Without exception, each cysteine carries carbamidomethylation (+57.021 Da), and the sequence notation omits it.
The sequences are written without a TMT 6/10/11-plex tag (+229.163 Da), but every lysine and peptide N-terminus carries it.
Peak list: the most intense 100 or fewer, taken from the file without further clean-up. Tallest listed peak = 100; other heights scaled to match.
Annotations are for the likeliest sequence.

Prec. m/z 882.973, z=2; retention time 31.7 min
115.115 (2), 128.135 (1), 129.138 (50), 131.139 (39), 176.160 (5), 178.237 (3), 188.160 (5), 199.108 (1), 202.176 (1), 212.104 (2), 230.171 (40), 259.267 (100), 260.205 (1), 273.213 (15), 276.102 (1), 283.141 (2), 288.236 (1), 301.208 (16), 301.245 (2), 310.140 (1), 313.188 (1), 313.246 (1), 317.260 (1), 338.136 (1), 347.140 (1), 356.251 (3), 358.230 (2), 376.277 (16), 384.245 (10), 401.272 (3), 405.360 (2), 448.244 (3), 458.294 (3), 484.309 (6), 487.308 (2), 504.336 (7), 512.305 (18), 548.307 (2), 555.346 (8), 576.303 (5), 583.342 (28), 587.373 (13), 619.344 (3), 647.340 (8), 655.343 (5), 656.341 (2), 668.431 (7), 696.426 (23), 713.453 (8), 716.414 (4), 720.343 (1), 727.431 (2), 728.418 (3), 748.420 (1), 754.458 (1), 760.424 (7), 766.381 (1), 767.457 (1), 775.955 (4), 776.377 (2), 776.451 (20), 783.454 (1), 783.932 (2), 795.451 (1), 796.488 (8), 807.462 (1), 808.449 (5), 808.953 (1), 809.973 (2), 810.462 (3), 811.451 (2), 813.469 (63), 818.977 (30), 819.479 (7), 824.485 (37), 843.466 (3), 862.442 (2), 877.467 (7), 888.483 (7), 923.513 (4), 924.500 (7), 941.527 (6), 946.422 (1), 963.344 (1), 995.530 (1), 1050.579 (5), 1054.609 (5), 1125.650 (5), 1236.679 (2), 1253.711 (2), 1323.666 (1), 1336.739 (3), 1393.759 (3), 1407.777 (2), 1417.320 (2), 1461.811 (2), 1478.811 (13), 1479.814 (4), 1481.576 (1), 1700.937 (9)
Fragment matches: 376.28 = y1, 504.34 = y2, 877.47 = y5, 301.21 = b1, 448.24 = b2, 576.30 = b3, 647.34 = b4, 760.42 = b5, 888.48 = b6, 487.31 = y2-NH3, 587.37 = y3-CH4SO, 716.41 = y4-CH4SO, 813.47 = y5-CH4SO, 941.53 = y6-CH4SO, 1054.61 = y7-CH4SO, 1125.65 = y8-CH4SO, 1253.71 = y9-CH4SO, 384.25 = b2-CH4SO, 512.31 = b3-CH4SO, 583.34 = b4-CH4SO, 696.43 = b5-CH4SO, 824.49 = b6-CH4SO, 1050.58 = b8-CH4SO, 273.21 = a1, 548.31 = a3, 619.34 = a4, 230.17 = whole tag, 128.14 = tag reporter, 129.14 = tag reporter, 131.14 = tag reporter
First choice: AM[+15.9949]QALQPEM[+15.9949]QK
Estimated probability: 0.90
Runners-up: n/a
PTMs: oxidation on M2 and oxidation on M9; Formula: C69[13C]8H131N17[15N]2O23S2; Calculated monoisotopic mass: 1763.9316 Da; Backbone bonds with an ion: 8 of 10; Taxon: Bacillus subtilis

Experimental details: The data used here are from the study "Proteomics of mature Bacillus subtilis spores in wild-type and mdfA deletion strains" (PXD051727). Sample source (organism): Bacillus subtilis PY79. Sample details: strain: PY79; material: mature spores; extract: high pH reversed-phase peptide fraction; fraction: 3. Cleaved with trypsin. Run on Orbitrap Fusion.